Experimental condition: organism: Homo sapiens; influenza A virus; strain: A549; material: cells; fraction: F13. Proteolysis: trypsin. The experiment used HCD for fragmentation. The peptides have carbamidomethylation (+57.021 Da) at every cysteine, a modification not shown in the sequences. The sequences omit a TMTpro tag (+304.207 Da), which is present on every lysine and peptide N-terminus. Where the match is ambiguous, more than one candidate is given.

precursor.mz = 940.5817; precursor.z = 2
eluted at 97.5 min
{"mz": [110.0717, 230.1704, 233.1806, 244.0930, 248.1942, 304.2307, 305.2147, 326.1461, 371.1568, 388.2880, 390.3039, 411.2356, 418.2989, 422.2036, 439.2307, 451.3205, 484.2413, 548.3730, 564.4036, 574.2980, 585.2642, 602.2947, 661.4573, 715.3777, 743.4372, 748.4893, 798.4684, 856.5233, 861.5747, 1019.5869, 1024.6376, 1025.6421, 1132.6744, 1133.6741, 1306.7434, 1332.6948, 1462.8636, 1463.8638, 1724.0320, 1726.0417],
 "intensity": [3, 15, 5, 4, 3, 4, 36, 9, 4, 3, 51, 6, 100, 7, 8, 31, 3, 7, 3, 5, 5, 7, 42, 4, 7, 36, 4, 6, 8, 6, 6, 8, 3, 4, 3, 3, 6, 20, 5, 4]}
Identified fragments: 305.21 cleaved tag; 326.15 internal PGGN; 390.30 a1; 418.30 b1; 439.23 internal PGGNI; 451.32 y1; 564.40 y2; 602.29 internal PGGNIY; 661.46 y3; 743.44 b5; 748.49 y4; 856.52 b6; 861.57 y5; 1019.59 b7; 1024.64 y6; 1132.67 b8; 1462.86 y11
Likeliest peptide: IPGGNIYISPLK, 99%
Mods: only the fixed ones
Calculated monoisotopic mass: 1879.1428 Da
Precursor error: +3.2 ppm
Matched intensity: 74%
Cleavages seen: 8 of 11
Taxon: Homo sapiens
Neutral mass: 1879.149 Da